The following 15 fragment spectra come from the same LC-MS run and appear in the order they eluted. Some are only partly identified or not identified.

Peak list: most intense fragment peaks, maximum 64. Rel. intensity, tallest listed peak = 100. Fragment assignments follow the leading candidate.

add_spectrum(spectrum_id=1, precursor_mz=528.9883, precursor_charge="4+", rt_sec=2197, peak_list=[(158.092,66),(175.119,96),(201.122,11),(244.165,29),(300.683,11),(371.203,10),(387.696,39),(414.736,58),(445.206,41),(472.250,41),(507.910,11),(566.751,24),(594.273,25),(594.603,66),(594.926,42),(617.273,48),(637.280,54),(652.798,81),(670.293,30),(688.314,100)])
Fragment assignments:
y1 +R	175.119
y7++	387.696
y8++ +D	445.206
y11++ +GAD	566.751
y12++ +T	617.273
y13++ +A	652.798
y14++ +A	688.314
a2	158.092
Candidate peptides:
- NAEQASHAATGADDEARAGDR (90%)

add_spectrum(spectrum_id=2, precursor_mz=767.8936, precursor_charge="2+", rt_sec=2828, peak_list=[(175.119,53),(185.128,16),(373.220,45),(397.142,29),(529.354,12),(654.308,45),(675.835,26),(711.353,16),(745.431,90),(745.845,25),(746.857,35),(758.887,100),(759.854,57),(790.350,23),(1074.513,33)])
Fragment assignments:
y1 +R	175.119
y4 +VRV	529.354
y6 +SE	745.431
y13++	675.835
y14++ +A	711.353
b2 +LA	185.128
b9	790.350
y10-NH3	1074.513
parent-H2O++	758.887
Candidate peptides:
- LASTASSGDSEVRVR (90%)

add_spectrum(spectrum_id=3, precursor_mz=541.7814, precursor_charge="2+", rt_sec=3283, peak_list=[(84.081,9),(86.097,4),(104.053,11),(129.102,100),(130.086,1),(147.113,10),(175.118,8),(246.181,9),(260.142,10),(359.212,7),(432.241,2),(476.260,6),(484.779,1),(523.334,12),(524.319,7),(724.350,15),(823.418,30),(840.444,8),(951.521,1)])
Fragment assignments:
y1 +K	147.113
y2 +V	246.181
y4 +GE	432.241
y6 +YE	724.350
y7 +V	823.418
y8 +K	951.521
y8++	476.260
b2 +MK	260.142
b3 +V	359.212
y1-H2O	129.102
y1-NH3	130.086
imm K-NH3	84.081
imm M	104.053
Candidate peptides:
- MKVYEGEVK (99%)

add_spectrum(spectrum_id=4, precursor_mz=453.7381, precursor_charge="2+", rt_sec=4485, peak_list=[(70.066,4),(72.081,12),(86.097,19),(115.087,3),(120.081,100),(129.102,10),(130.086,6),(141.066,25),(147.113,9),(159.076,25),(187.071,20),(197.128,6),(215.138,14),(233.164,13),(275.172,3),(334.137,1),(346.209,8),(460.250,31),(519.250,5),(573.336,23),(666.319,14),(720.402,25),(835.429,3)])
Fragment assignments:
y1 +K	147.113
y2 +Q	275.172
y3 +A	346.209
y4 +N	460.250
y5 +L	573.336
y6 +F	720.402
y7 +D	835.429
b2 +AD	187.071
b3 +F	334.137
y1-H2O	129.102
y1-NH3	130.086
a2	159.076
imm L/I	86.097
imm F	120.081
Candidate peptides:
- ADFLNAQK (99%)

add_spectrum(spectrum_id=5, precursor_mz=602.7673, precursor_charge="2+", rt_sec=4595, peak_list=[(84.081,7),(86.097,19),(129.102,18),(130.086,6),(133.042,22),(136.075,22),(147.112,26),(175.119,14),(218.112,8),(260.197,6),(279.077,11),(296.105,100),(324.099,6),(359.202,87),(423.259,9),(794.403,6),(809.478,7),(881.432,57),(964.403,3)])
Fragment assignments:
y1 +K	147.112
y2 +L	260.197
y3 +Y	423.259
y6 +DQQ	794.403
y7 +S	881.432
b2 +C[Carbamidomethyl]Y	324.099
y1-H2O	129.102
y1-NH3	130.086
a1	133.042
a2	296.105
imm K-NH3	84.081
imm L/I	86.097
imm Y	136.075
Candidate peptides:
- C[Carbamidomethyl]YSDQQYLK (99%)

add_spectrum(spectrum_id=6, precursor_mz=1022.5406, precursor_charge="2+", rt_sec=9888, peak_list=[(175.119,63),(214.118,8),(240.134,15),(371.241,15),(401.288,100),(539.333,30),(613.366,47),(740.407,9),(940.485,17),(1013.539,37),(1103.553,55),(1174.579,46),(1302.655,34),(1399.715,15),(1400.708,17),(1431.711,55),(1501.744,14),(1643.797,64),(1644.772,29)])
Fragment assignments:
y1 +R	175.119
y3 +LL	401.288
y5 +PD	613.366
b12	1302.655
b13 +E	1431.711
b15 +PD	1643.797
parent-H2O++	1013.539
Candidate peptides:
- SIPTVMLTSSREEPDLLR (60%)

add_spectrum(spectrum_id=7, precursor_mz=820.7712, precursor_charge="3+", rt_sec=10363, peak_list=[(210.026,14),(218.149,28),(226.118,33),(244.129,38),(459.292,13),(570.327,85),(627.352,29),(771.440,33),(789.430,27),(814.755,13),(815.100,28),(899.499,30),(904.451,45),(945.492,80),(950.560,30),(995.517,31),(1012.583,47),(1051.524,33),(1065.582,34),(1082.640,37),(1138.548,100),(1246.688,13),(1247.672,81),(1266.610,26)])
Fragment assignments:
y2 +AK	218.149
y5 +GAL	459.292
y8 +AMQ	789.430
y9 +D	904.451
y10 +F	1051.524
y11 +S	1138.548
y12 +Q	1266.610
y18++	945.492
b2 +KD	244.129
b5 +NLV	570.327
b6 +G	627.352
b9 +PLI	950.560
b10 +D	1065.582
b2-H2O	226.118
parent-NH3+++	814.755
Candidate peptides:
- KDNLVGPLIDKQSFDAMQGALAK at M+1 (90%)

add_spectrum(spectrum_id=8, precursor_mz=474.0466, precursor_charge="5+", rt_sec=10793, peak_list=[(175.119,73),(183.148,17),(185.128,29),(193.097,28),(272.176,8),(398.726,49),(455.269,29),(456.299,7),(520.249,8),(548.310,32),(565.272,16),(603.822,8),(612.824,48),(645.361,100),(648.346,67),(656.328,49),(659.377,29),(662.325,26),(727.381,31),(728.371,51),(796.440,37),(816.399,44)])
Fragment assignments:
y5	659.377
y6 +H	796.440
y6++	398.726
y7++ +L	455.269
y8++ +W	548.310
y9++ +E	612.824
y10++ +A	648.346
y11++ +C[Carbamidomethyl]	728.371
b2 +AL	185.128
y9-H2O++	603.822
Candidate peptides:
- ALADRLAEAC[Carbamidomethyl]AEWLHEQVRK (90%)

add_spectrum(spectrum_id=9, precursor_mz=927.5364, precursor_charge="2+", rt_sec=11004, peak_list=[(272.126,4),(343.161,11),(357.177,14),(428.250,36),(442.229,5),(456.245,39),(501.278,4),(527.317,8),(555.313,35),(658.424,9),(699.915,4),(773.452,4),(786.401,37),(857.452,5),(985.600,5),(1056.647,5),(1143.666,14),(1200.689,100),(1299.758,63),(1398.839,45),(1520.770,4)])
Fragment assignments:
y6	658.424
y7 +D	773.452
y9 +LV	985.600
y10 +A	1056.647
y11 +S	1143.666
y12 +G	1200.689
y13 +V	1299.758
y14 +V	1398.839
y14++	699.915
b4	357.177
b5 +V	456.245
b6 +V	555.313
a5	428.250
a6	527.317
internal DGV	272.126
internal ADGV	343.161
Candidate peptides:
- LADGVVVGSALVDKIAQAK (99%)

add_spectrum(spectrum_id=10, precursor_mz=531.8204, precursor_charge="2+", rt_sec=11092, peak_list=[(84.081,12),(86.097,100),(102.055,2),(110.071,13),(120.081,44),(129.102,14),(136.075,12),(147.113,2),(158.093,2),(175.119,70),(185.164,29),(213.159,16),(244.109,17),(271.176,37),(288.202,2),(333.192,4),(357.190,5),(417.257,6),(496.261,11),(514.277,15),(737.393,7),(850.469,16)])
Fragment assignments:
y1 +K	147.113
y2 +W	333.192
y3 +Y	496.261
y5 +IQ	737.393
y6 +L	850.469
b2 +VL	213.159
y1-H2O	129.102
a2	185.164
imm K-NH3	84.081
imm L/I	86.097
imm Y	136.075
Candidate peptides:
- VLLIQYWK (99%)

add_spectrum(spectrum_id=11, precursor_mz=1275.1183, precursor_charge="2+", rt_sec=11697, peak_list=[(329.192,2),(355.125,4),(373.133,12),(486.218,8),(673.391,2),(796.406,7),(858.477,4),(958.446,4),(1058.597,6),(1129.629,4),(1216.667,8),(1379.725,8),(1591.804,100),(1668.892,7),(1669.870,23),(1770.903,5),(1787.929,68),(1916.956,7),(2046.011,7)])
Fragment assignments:
y6	673.391
y8 +NA	858.477
y10 +SL	1058.597
y11 +A	1129.629
y12 +S	1216.667
y13 +Y	1379.725
y15 +PD	1591.804
y15++	796.406
y17 +PV	1787.929
y18 +E	1916.956
y19 +E	2046.011
y17-NH3	1770.903
b4-H2O	373.133
b5-H2O	486.218
Candidate peptides:
- DSTSIEEPVPDYSASLNASLQGLR (90%)

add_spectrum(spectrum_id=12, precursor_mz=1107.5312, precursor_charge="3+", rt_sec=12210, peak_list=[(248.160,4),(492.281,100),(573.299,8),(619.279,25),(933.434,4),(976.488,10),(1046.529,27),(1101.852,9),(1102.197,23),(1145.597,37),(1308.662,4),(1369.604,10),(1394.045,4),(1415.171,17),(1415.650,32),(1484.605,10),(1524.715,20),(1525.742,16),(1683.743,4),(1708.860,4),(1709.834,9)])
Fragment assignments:
y2 +TK	248.160
y4 +PF	492.281
y12	1369.604
y13 +D	1484.605
y15 +AK	1683.743
b5	619.279
b9	933.434
b10 +I	1046.529
b11 +V	1145.597
b11++	573.299
b12 +Y	1308.662
b14 +TD	1524.715
b16 +IA	1708.860
b18++ +KD	976.488
b26++	1415.171
parent-NH3+++	1101.852
Candidate peptides:
- RFEADGVSAIVYTDIAKDGMMQGC[Carbamidomethyl]NVPFTK (90%)

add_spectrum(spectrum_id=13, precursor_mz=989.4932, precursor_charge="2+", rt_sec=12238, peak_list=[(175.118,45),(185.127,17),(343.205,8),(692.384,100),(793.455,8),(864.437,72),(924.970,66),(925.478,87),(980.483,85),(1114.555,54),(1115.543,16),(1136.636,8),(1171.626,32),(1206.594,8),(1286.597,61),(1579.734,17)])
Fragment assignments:
y1 +R	175.118
y5	692.384
y7 +GD	864.437
y11	1206.594
y14 +PFE	1579.734
y16++ +LR	924.970
b10	1114.555
b12 +GD	1286.597
parent-H2O++	980.483
internal IA	185.127
y16++ isotope	925.478
Candidate peptides:
- ELRPFEGVADGDWFIAR (90%)

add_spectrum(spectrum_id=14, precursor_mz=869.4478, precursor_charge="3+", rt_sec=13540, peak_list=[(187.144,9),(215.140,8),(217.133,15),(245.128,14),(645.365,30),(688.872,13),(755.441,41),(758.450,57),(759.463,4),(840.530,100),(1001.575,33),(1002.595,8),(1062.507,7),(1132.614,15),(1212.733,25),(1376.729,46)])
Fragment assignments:
y6	645.365
y7 +I	758.450
y10 +GSV	1001.575
y11 +M	1132.614
y13 +PF	1376.729
y13++	688.872
b2 +TI	215.140
b10	1062.507
a2	187.144
internal PF-CO	217.133
internal PF	245.128
Candidate peptides:
- TITVGAFDEQPAPFMGSVISLQAAR (90%)

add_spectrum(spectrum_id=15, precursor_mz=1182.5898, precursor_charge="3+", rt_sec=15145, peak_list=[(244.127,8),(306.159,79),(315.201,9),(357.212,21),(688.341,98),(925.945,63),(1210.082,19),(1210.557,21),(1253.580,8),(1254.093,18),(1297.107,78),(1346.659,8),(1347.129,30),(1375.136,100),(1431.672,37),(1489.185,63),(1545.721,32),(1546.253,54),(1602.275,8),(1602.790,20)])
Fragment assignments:
y2 +MR	306.159
y6	688.341
y16++	925.945
y21++	1210.082
y22++ +S	1253.580
y23++ +S	1297.107
y24++ +V	1346.659
y25++ +G	1375.136
y26++ +L	1431.672
y27++ +D	1489.185
y28++ +L	1545.721
y29++ +L	1602.275
b3 +VSG	244.127
internal SGVL	357.212
y22++ isotope	1254.093
y29++ isotope	1602.790
Candidate peptides:
- VSGVLLDLGVSSPQLDDPERGFSFLNDGPLDMR (90%)

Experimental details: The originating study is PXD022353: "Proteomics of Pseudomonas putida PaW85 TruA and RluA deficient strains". Biological source: Pseudomonas putida KT2440. Recorded for this sample: strain: PaW85 (KT2440 isogenic); material: whole cells; genotype: truA deletion; medium: M9 glucose + casamino acids; time: mid-log phase. Digestion: trypsin. Source instrument: LTQ Orbitrap XL.